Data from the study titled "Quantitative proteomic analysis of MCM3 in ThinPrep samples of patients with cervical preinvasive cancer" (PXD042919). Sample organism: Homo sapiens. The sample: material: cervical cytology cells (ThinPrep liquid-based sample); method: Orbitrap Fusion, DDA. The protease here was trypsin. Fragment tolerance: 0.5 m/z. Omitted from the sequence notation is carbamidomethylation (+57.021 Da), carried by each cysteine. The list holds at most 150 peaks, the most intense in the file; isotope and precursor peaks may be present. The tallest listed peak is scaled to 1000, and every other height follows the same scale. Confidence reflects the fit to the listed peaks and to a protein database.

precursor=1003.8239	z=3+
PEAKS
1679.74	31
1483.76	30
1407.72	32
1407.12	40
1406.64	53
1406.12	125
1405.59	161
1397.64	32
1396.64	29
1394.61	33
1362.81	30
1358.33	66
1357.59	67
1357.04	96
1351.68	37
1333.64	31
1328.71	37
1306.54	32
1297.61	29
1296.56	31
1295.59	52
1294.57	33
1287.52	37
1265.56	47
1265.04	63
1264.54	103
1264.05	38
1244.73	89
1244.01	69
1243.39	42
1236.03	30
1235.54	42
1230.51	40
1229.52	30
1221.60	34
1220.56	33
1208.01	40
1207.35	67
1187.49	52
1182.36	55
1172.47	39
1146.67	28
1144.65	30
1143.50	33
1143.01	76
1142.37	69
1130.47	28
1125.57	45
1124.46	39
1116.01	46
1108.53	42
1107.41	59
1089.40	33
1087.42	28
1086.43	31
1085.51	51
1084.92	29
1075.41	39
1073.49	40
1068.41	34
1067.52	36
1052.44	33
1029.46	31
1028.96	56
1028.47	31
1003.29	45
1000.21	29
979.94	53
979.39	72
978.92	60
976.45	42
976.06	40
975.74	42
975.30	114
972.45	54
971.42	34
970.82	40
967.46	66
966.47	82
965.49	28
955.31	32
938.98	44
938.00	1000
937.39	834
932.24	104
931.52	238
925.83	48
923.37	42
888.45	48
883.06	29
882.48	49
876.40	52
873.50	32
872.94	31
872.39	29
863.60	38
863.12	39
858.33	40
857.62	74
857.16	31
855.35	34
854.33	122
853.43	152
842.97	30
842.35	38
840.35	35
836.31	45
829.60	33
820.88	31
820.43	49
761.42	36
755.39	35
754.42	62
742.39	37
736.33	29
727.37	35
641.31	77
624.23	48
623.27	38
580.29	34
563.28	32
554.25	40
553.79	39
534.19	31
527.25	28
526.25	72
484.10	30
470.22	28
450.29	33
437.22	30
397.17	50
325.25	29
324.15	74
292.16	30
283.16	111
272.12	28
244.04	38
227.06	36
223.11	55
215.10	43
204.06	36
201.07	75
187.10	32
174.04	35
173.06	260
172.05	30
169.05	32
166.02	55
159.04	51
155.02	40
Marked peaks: 166.02 -> y1, 173.06 -> a2, 201.07 -> b2, 223.11 -> y2, 324.15 -> y3, 437.22 -> y4, 931.52 -> y25-H2O³⁺ or y25-NH3³⁺, 937.39 -> y25³⁺, 975.30 -> y26³⁺, 1067.52 -> b10, 1357.04 -> y24²⁺, 1405.59 -> y25²⁺
Match: SLPGQNED[Methyl]LVLTGYQVDKNKDDELTGF
Certainty: less likely, 20%
Other contenders: SLPGQNE[Methyl]DLVLTGYQVDKNKDDELTGF - less likely, 20%; SLPGQNEDLVLTGYQVDKNKDDE[Methyl]LTGF - less likely, 20%; SLPGQNEDLVLTGYQVDKNKD[Methyl]DELTGF - less likely, 10%; something unlisted - less likely, 30%
Same sequence; the site is what is uncertain.
Observed mass: 3008.450 Da